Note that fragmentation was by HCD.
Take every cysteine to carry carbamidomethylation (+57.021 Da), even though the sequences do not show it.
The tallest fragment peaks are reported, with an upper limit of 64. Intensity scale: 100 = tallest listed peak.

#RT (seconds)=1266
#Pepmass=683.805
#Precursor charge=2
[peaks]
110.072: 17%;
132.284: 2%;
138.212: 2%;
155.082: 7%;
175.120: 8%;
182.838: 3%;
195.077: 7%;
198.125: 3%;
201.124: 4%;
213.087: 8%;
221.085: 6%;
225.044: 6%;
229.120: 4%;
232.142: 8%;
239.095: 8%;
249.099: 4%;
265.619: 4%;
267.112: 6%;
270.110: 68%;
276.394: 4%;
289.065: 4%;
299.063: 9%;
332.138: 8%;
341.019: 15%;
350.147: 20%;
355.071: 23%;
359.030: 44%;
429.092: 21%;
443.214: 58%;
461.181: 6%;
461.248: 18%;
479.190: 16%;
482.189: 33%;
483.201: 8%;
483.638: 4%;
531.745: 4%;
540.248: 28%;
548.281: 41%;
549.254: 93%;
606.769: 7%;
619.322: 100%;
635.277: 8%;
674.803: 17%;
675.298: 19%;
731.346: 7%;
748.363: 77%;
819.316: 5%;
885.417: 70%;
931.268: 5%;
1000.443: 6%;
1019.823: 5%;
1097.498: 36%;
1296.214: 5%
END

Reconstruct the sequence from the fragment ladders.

Neutral precursor mass: 1365.595 Da, from m/z 683.805 at charge 2+.

Stepping through the y ions from the C-terminus, beginning from water plus a proton (19.018):
y1 175.120: +156.102 = R
y2 232.142: +57.022 = G
y4 461.248: +229.106 = possibly Q + T
y5 548.281: +87.033 = S
y6 619.322: +71.041 = A
y7 748.363: +129.041 = E
y8 885.417: +137.054 = H
y9 1000.443: +115.026 = D
y10 1097.498: +97.055 = P
The last y ion falls 269.10 short of MH+, which corresponds to residues left unassigned

Starting from a proton (1.007), the b series reads from the N-terminus:
b2 155.082: +154.075 = possibly G + P
b3 270.110: +115.028 = D
b5 482.189: +212.079 = possibly D + P

Putting the steps together: (154.075 Da)DPDHEAS(229.106 Da)GR. This is not a full sequence.

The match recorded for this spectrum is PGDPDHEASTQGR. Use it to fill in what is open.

The gap of 154.075 is PG, calculated 154.074.
The gap of 229.106 is TQ, calculated 229.106.
The whole peptide comes to 1365.591 Da, against 1365.595 measured.

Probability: 0.99
Identified fragments: 175.12 = y1; 232.14 = y2; 461.25 = y4; 548.28 = y5; 619.32 = y6; 748.36 = y7; 885.42 = y8; 443.21 = y8^2; 1000.44 = y9; 1097.50 = y10; 549.25 = y10^2; 606.77 = y11^2; 635.28 = y12^2; 155.08 = b2; 270.11 = b3; 482.19 = b5; 540.25 = y10-H2O^2; 674.80 = prec-H2O^2; 675.30 = prec-NH3^2; 213.09 = DP internal; 249.10 = HE-H2O internal; 267.11 = HE internal; 350.15 = PDH internal; 479.19 = PDHE internal; 110.07 = Imm-H